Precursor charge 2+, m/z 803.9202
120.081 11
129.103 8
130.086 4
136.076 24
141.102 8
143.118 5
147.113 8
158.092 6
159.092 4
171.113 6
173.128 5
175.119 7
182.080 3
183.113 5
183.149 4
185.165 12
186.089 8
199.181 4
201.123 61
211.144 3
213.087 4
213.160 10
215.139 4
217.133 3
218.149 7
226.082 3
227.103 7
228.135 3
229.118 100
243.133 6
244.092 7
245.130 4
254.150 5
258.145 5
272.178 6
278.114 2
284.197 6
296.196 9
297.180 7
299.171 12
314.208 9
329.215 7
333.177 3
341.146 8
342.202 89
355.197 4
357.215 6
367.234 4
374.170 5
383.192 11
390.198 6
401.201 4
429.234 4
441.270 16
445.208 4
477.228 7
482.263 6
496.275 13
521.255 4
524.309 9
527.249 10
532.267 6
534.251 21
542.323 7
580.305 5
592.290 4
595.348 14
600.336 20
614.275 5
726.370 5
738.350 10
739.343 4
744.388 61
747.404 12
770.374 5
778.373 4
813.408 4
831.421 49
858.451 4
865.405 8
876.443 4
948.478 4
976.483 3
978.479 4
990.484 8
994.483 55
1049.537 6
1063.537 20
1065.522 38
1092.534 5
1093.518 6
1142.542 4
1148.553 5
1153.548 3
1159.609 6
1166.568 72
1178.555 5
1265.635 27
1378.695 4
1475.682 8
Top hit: DIIVTAYSPLGSGDAK (0.99)
Formula: C71H115N17O25; Precursor mass error: +0.5 ppm; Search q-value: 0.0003
Assigned peaks:
229.118	b2
342.202	b3
1166.568	y12
201.123	a2
744.388	y8
994.483	y10
831.421	y9
1065.522	y11
1265.635	y13
136.076	immonium Y
534.251	y6
441.270	b4
595.348	b6-H2O
185.165	internal IV-CO
527.249	internal PLGSGD
213.160	internal IV
524.309	b5-H2O
314.208	a3
147.113	y1
129.103	y1-H2O
244.092	internal GDA
477.228	y5
542.323	b5
218.149	y2
390.198	y4
171.113	internal LG
726.370	y8-H2O
143.118	internal LG-CO
1148.553	y12-H2O
258.145	internal LGS
130.086	y1-NH3
813.408	y9-H2O
355.197	internal SPLG
183.149	internal PL-CO
333.177	y3
211.144	internal PL

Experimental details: Organism(s): Psylliodes chrysocephalus. Experimental condition: material: whole body, adult females (pool of 4). Proteins were proteolysed with trypsin. Fragmentation by HCD; spectra measured on Q Exactive.